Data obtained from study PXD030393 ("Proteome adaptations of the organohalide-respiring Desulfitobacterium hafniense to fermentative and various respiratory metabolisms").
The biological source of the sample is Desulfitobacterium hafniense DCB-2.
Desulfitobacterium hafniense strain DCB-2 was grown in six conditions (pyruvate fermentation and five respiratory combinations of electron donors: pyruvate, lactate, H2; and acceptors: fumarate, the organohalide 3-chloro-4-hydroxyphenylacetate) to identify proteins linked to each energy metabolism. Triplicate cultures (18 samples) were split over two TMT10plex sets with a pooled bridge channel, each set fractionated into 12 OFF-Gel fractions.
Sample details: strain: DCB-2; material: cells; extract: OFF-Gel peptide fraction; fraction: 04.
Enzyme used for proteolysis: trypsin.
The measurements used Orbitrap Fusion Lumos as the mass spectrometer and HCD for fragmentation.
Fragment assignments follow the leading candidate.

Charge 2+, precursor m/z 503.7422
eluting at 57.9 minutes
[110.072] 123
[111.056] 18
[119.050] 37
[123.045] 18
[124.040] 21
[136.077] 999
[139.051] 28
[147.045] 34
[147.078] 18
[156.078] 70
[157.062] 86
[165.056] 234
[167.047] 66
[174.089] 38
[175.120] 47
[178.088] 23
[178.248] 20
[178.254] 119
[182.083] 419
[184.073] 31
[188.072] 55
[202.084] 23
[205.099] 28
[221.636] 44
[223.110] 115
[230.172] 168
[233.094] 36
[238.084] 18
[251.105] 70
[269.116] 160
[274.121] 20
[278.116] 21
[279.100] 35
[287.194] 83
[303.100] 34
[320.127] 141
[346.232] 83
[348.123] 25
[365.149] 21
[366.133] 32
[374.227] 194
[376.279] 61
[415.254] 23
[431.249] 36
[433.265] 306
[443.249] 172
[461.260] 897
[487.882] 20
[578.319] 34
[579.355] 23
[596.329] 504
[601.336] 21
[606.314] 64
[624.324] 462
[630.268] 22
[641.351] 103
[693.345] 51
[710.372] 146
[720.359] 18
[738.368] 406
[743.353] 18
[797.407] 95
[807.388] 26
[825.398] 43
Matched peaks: 182.083 [y(1) +Y] | 269.116 [y(2) +S] | 287.194 [b(1) +[TMT6plex]-G] | 374.227 [b(2) +S] | 461.260 [b(3) +S] | 624.324 [b(4) +Y] | 738.368 [b(5) +N] | 825.398 [b(6) +S] | 251.105 [y(2)-H2O] | 365.149 [y(3)-H2O] | 366.133 [y(3)-NH3] | 443.249 [b(3)-H2O] | 606.314 [b(4)-H2O] | 720.359 [b(5)-H2O] | 807.388 [b(6)-H2O] | 346.232 [a(2)] | 433.265 [a(3)] | 596.329 [a(4)] | 710.372 [a(5)] | 797.407 [a(6)] | 174.089 [internal NS-CO] | 184.073 [internal NS-H2O] | 202.084 [internal NS] | 278.116 [internal YN] | 136.077 [imm Y] | 230.172 [whole tag]
Top candidate: [TMT6plex]-GSSYNSY, probability 0.99
Modifications: a TMT 6/10/11-plex tag on the N-terminus
Calculated monoisotopic mass: 1005.4606 Da
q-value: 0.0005
From protein: Beta-lactamase domain protein (Dhaf_1187, B8G130)
Measured neutral mass: 1005.470 Da
Peptide ends: one end was not made by the enzyme
Order not shown by the fragments: none